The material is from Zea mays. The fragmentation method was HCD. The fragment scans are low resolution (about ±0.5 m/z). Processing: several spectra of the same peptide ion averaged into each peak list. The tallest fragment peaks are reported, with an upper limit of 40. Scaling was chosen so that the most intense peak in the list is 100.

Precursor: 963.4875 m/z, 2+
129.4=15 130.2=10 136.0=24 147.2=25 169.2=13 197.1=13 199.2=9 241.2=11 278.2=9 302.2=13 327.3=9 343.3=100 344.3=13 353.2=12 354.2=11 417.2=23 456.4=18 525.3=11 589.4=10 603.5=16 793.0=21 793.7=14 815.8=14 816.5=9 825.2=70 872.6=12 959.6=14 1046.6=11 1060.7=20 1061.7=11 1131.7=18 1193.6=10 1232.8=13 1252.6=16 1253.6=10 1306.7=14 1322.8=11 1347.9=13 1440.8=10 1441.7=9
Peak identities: {"147.2": "y1", "343.3": "y3", "456.4": "y4", "603.5": "y5", "872.6": "y8", "959.6": "y9", "1060.7": "y10", "1131.7": "y11", "1232.8": "y12", "1347.9": "y13", "825.2": "y16²⁺", "278.2": "b2", "1306.7": "b13-NH3", "1061.7": "y10 13C"}
Best candidate: YNPGM(ox)DTATSGLVFIPVK
Probability: 99%
Mods: oxidation on M5
Chemical formula: C87H136N20O27S
Monoisotopic mass: 1924.9605 Da
Matched intensity: 52%